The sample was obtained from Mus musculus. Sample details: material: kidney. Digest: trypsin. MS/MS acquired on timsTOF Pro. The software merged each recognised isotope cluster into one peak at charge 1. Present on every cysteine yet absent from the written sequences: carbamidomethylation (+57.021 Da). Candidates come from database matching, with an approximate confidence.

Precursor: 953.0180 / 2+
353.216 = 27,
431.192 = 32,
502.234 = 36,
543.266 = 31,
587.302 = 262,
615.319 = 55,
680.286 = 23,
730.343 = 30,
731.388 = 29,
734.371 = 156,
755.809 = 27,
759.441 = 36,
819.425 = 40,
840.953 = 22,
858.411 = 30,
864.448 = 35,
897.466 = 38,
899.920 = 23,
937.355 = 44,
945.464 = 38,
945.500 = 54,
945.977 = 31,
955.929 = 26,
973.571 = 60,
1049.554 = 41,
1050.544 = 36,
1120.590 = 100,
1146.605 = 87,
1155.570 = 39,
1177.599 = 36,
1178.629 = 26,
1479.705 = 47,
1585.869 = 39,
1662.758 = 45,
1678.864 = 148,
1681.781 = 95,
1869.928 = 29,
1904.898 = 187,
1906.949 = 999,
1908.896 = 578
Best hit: ILTFGQVK[hydroxyisobutyryl]NSEVEQVK - outside chance
Measured neutral mass: 1904.021 Da
Peak annotations: 731.388 (y6) | 759.441 (b7) | 973.571 (b8) | 1146.605 (y9) | 1678.864 (y14)